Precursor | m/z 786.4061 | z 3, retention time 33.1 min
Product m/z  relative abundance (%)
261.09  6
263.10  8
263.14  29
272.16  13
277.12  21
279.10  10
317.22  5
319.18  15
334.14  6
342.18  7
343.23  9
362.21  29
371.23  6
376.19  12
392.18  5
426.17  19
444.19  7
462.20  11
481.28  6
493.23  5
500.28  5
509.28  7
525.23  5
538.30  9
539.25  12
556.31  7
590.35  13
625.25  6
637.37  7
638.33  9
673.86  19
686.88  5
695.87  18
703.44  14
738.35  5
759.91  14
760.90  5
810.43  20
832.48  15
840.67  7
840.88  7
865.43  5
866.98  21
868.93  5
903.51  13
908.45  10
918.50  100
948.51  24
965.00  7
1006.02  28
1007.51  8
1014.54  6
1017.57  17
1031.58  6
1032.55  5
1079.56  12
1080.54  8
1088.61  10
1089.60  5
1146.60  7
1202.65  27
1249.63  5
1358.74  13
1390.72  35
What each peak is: y3 317.22; internal AFD 334.14; internal ITK 343.23; internal FDY 426.17; b5-H2O 444.19; b5 462.20; internal DYIT 493.23; internal FDYI 539.25; y6 590.35; y13²⁺ 695.87; y7 703.44; b7 738.35; y14²⁺ 759.91; y15²⁺ 810.43; y8 832.48; y16²⁺ 866.98; y9 903.51; y17²⁺ 948.51; y18²⁺ 1006.02; y10-NH3 1014.54; y10 1031.58; y19²⁺ 1079.56; y11 1146.60; y13 1390.72
Proposed peptide: AGAFDYITKPFDQAELSSVVAK
P(correct): 0.99
PTMs: none; Calculated monoisotopic mass: 2356.1951 Da; Mass error: +0.6 ppm; Bonds covered: 14 of 21; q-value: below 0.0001; Protein: Sigma-54 dependent DNA-binding response regulator (MXAN_3555, Q1D6H5); Organism: Myxococcus xanthus
Likely co-fragmented peptide: TIGVNAVPTFVLGER, 2+, precursor 786.94. Ions: b3 272.16; b4 371.23; b6 556.31; y8 918.50; y9 1017.57; y10 1088.61; y11 1202.65; y13 1358.74

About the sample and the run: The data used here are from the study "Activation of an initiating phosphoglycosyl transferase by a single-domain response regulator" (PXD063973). The sample is from Myxococcus xanthus DK 1622. Conditions of this sample: strain: DK1622 background; material: cells. The digesting enzyme was trypsin. These are HCD spectra acquired on Orbitrap Exploris 480.